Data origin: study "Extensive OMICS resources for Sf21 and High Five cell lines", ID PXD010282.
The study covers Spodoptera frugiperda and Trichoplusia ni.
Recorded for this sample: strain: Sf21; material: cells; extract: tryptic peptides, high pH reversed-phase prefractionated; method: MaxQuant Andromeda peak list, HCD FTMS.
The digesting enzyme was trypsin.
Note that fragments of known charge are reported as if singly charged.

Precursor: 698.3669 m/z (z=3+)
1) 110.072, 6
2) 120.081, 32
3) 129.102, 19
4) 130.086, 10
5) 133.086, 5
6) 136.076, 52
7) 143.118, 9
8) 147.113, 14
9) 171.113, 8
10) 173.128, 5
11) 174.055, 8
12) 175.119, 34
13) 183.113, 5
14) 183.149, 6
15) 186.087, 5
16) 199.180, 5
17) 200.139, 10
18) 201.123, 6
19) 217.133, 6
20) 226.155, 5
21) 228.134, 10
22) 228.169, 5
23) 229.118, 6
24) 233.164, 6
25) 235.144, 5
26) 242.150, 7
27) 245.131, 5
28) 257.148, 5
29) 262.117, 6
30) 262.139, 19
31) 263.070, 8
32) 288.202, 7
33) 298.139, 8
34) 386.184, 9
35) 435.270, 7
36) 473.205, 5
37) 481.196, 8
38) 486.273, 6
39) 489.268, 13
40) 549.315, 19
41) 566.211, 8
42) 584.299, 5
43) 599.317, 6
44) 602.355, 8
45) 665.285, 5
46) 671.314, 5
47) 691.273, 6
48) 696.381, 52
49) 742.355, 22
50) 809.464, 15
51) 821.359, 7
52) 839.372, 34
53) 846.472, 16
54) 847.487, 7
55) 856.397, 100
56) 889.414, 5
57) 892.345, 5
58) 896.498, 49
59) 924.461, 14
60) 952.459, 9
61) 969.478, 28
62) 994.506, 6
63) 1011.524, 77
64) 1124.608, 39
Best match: C(+57.02)PKPTSANILDSLFNFIR
Confidence: 99%
Mods: carbamidomethylation on C1; Elemental formula: C94H149N25O27S; Calculated monoisotopic mass: 2092.0775 Da; Precursor mass error: +0.6 ppm; Residues whose order the peaks leave open: C1-K3, P4-S6
Labelled peaks:
imm(F)	120.08
internal SL-CO	173.13
y1	175.12
internal SL-H2O	183.11
internal AN	186.09
internal NI-CO	200.14
internal SL	201.12
internal PK	226.16
internal NI	228.13
internal LD	229.12
internal FN	262.12
y2	288.20
b3	386.18
y3	435.27
y4	549.32
internal PTSANI	584.30
b6	671.31
y5	696.38
b7	742.36
y6	809.46
b8-NH3	839.37
b8	856.40
y7	896.50
b9-NH3	952.46
b9	969.48
y8-NH3	994.51
y8	1011.52
y9	1124.61